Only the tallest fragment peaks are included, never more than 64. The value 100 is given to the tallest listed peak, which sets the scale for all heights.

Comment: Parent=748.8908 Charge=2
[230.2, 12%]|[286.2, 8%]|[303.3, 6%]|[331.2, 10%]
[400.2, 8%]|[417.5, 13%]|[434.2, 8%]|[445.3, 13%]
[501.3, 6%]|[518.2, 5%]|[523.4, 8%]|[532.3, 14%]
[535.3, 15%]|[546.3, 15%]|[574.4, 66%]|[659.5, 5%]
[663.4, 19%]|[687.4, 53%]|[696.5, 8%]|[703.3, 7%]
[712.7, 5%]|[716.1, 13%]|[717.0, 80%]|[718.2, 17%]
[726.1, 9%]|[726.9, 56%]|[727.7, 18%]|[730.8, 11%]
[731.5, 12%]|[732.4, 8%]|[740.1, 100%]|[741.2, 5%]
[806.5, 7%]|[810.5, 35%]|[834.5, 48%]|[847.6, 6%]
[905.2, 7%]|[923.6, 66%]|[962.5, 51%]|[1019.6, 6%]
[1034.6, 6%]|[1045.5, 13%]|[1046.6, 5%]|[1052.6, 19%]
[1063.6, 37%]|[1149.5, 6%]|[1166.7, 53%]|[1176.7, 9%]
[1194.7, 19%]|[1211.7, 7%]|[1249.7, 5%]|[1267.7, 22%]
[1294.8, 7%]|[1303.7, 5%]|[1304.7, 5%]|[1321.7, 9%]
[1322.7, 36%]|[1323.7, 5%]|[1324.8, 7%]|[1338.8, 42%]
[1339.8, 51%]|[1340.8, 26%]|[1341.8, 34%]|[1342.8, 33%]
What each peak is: 434.2 [y3] | 535.3 [y4] | 663.4 [y5] | 810.5 [y6] | 923.6 [y7] | 1052.6 [y8] | 1166.7 [y9] | 331.2 [b1] | 445.3 [b2] | 574.4 [b3] | 687.4 [b4] | 834.5 [b5] | 962.5 [b6] | 1063.6 [b7] | 1194.7 [b8] | 1322.7 [b9] | 286.2 [y2-NH3] | 1034.6 [y8-H2O] | 1149.5 [y9-NH3] | 1045.5 [b7-H2O] | 1176.7 [b8-H2O] | 546.3 [a3] | 659.5 [a4] | 806.5 [a5] | 1294.8 [a9] | 740.1 [p-H2O++] | 1323.7 [b9 M+1]
Suggested sequence: (tmt)-TNELFQTMQR
How sure: 0.99
Also possible: -
Molecular formula: C61[13C]4H106N17[15N]O20S | Share of listed intensity explained: 55% | Backbone bonds with an ion: 9 of 9 | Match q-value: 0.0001 | Protein match: Coiled-coil domain-containing protein 66 (CCDC66, A2RUB6) | Measured neutral mass: 1495.767 Da

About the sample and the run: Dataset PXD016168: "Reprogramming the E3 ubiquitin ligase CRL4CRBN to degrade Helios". The sample was sourced from Homo sapiens. Recorded for this sample: run type: fraction series; strain: Jurkat; material: cells; health: T-cell acute lymphoblastic leukemia cell line; time: 4 hours; tmt channels: vehicle (DMSO) x3, ALV1 1 µM, ALV2 1 µM; fraction: 17. Digestion of the proteins employed trypsin. Fragment spectra were generated by CID and measured on Orbitrap Fusion Lumos. Fragment masses are of low resolution, good to about 0.5 m/z.